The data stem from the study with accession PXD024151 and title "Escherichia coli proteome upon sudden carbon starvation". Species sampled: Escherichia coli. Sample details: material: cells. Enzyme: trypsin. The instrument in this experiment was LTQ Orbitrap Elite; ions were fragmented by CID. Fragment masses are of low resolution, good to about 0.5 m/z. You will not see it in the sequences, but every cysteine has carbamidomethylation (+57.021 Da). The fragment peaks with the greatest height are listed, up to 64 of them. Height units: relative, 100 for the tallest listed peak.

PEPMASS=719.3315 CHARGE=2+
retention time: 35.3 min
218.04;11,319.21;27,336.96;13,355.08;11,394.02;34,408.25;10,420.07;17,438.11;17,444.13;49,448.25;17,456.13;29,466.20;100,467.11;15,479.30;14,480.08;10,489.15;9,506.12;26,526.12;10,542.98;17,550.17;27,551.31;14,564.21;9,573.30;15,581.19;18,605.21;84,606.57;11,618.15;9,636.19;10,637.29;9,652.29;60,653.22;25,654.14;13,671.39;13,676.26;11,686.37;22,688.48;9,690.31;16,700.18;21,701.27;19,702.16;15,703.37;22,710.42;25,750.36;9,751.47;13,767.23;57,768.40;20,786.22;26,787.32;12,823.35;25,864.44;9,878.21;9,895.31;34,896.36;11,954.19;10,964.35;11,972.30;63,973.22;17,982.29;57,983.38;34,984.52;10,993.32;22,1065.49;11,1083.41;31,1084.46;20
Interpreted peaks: 218.04 [y(2)]; 319.21 [y(3)]; 466.20 [y(4)]; 581.19 [y(5)]; 652.29 [y(6)]; 767.23 [y(7)]; 895.31 [y(8)]; 982.29 [y(9)]; 1083.41 [y(10)]; 355.08 [b(3)]; 456.13 [b(4)]; 786.22 [b(7)]; 972.30 [b(9)]; 564.21 [y(5)-NH3]; 964.35 [y(9)-H2O]; 438.11 [b(4)-H2O]; 526.12 [b(5)-NH3]; 448.25 [y(8)++ or y(4)-H2O]; 710.42 [parent-H2O++]; 467.11 [y(4) isotope]; 768.40 [y(7) isotope]; 787.32 [b(7) isotope]; 896.36 [y(8) isotope]; 973.22 [b(9) isotope]; 983.38 [y(9) isotope]; 1084.46 [y(10) isotope]
First choice: [Gln->pyro-Glu]-QDKTSQDADFTAK
How sure: confident, 99%
Competing matches: none
PTMs: cyclisation to pyroglutamate on the N-terminus
Molecular formula: C60H92N16O25
Theoretical neutral mass: 1436.6420 Da
Precursor mass error: +4.5 ppm
Order taken from the database: Q1-K3, A12-K13